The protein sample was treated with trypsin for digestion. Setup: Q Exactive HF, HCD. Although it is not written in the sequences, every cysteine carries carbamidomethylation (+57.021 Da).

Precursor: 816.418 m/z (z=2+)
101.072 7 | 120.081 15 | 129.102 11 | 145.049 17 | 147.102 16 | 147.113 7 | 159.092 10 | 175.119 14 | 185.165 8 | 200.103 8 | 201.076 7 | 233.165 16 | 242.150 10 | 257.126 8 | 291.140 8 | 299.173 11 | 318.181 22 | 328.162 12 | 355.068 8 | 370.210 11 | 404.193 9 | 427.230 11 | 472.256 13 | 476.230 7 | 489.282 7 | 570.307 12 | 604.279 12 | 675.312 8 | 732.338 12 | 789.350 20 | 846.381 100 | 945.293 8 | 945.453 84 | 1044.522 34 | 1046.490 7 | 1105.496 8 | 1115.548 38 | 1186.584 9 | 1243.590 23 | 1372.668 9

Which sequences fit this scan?
LFGAGAAVVGGGAGGSGGGGR
Confidence: 99%

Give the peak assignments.
175.119: y1+ | 604.279: y8+ | 675.312: y9+ | 732.338: y10+ | 789.350: y11+ | 846.381: y12+ | 945.453: y13+ | 1044.522: y14+ | 1115.548: y15+ | 1186.584: y16+ | 1243.590: y17+ | 318.181: b3+ | 570.307: b7-H2O+ | 233.165: a2+ | 200.103: int(AGA) | 242.150: int(AAV) | 257.126: int(GAGA) | 299.173: int(GAAV) | 120.081: imm(F)

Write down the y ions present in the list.
y1, y8, y9, y10, y11, y12, y13, y14, y15, y16 and y17.